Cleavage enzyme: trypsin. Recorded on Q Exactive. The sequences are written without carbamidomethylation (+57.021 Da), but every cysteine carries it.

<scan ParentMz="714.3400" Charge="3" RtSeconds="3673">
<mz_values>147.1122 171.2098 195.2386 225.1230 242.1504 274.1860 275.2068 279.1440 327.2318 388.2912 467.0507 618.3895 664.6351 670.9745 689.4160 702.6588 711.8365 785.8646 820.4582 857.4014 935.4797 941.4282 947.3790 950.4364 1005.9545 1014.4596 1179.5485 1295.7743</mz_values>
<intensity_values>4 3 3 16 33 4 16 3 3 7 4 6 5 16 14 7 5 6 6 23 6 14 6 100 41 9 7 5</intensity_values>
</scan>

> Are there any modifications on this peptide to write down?
No.

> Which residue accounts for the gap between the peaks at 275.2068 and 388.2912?
Gap of 113.0844 observed, consistent with residue mass 113.0841 for leucine or isoleucine (L/I).

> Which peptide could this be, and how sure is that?
IQGEGSFDKDEDMATELKK
Posterior probability: 99%

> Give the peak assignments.
147.1122 (y1), 225.1230 (b2-NH3), 242.1504 (b2), 275.2068 (y2), 388.2912 (y3), 689.4160 (y6), 711.8365 (y12^2), 820.4582 (y7), 857.4014 (y15^2), 935.4797 (y8), 941.4282 (y17-H2O^2), 950.4364 (y17^2), 1005.9545 (y18-NH3^2), 1014.4596 (y18^2), 1179.5485 (y10)

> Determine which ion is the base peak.
The ion at m/z 950.4364 is y17^2, corresponding to the last 17 residues (GEGSFDKDEDMATELKK), charge 2+.

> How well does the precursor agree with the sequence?
Compared with the calculated m/z (714.3404), the error amounts to -0.6 ppm.

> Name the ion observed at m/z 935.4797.
That's y8 at m/z 935.4797, in other words the last 8 residues (DMATELKK), charge 1+.